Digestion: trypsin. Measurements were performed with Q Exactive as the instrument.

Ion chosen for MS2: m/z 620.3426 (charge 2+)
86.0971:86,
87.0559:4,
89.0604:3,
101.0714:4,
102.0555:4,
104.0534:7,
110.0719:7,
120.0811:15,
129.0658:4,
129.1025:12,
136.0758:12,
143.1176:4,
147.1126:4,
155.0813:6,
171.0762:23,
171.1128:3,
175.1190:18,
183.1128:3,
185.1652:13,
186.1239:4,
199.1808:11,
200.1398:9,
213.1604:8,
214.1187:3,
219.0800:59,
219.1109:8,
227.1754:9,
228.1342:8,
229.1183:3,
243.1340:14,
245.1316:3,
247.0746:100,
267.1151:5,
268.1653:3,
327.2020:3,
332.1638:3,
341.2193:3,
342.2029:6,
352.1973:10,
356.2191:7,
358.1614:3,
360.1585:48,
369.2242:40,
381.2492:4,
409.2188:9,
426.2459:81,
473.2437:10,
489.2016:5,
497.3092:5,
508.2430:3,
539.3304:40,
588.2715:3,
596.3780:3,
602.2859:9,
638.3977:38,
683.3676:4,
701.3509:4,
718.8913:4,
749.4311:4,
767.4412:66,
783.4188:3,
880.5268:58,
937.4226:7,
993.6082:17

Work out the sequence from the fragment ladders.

The 2+ precursor ion, m/z 620.3426, has neutral mass 1238.671 Da.

y ladder, read from the C-terminal end, beginning with water plus a proton (19.018):
y1 175.1190: +156.1012 = R
y3 369.2242: +194.1052 = possibly P + P
y4 426.2459: +57.0217 = G
y5 539.3304: +113.0845 = L/I
y6 638.3977: +99.0673 = V
y7 767.4412: +129.0435 = E
y8 880.5268: +113.0856 = L/I
y9 993.6082: +113.0814 = L/I
Going from the last y ion to the whole peptide (MH+): 246.07 = a gap, perhaps D + M

b series from the N-terminal end, starting value H+ (1.007):
b2 247.0746: +246.0673 = a gap, perhaps D + M
b3 360.1585: +113.0839 = L/I
b4 473.2437: +113.0852 = L/I
b5 602.2859: +129.0422 = E
b6 701.3509: +99.0650 = V

These singly charged ions give only part of the sequence: <gap 246.0673>LLEVLG<gap 194.1052>R. L stands for leucine or isoleucine, which have the same mass.

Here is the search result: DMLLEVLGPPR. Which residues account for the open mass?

246.0673 = DM (calculated 246.067)
194.1052 = PP (calculated 194.106)
The whole peptide comes to 1238.669 Da, against 1238.671 measured.

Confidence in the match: very high
Fragment matches: {"immonium L/I": 86.10, "immonium E": 102.06, "immonium M": 104.05, "internal LG-CO": 143.12, "internal GP": 155.08, "internal LG": 171.11, "y1": 175.12, "internal VL-CO": 185.17, "internal LL-CO": 199.18, "internal VL": 213.16, "a2": 219.08, "internal LL": 227.18, "internal EV": 229.12, "internal LE": 243.13, "internal ML": 245.13, "b2": 247.07, "internal LGP": 268.17, "a3": 332.16, "internal LEV": 342.20, "y3-NH3": 352.20, "internal LLE": 356.22, "b3": 360.16, "y3": 369.22, "y4-NH3": 409.22, "y4": 426.25, "b4": 473.24, "y9²⁺": 497.31, "y5": 539.33, "b5": 602.29, "y6": 638.40, "b6": 701.35, "y7-H2O": 749.43, "y7": 767.44, "y8": 880.53, "y9": 993.61}